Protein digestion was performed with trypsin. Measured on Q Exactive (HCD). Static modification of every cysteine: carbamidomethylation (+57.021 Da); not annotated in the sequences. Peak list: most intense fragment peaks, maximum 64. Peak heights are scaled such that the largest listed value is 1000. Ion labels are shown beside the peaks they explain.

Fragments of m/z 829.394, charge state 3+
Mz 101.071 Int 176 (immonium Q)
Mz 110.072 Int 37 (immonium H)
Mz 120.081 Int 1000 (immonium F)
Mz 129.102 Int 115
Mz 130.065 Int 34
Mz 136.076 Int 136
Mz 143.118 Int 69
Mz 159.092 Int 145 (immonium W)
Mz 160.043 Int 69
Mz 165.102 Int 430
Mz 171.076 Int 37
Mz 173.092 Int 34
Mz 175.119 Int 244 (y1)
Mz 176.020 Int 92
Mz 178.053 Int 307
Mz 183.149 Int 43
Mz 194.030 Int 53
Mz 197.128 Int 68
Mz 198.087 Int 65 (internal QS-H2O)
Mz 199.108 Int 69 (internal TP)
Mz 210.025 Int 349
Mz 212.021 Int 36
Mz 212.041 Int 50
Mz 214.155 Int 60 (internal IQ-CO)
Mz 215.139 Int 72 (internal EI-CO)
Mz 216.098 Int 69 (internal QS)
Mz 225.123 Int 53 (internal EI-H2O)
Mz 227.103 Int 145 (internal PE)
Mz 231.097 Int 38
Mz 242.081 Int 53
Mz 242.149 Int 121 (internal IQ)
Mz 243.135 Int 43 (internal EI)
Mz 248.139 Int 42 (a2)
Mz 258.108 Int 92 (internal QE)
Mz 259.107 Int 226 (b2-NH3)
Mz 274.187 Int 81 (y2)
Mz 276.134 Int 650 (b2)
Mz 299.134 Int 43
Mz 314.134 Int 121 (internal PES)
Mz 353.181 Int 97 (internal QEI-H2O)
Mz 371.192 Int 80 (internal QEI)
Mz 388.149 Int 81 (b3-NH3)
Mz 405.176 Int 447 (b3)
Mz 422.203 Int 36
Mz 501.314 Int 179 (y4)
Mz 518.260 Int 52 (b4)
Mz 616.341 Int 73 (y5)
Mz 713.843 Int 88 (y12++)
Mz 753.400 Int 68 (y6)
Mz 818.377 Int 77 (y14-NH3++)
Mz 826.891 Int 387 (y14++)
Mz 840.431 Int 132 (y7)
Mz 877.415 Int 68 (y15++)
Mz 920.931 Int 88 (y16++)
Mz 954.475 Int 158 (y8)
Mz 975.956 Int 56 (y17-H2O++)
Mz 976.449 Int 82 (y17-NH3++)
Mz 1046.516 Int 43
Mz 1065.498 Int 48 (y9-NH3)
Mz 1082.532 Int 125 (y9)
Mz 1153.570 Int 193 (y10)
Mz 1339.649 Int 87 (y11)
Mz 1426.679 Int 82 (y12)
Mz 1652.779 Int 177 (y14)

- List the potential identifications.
  1. FQEIQSTPESWAQNSHDNIVR (prob. 99%)

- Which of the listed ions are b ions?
  b2, b3 and b4.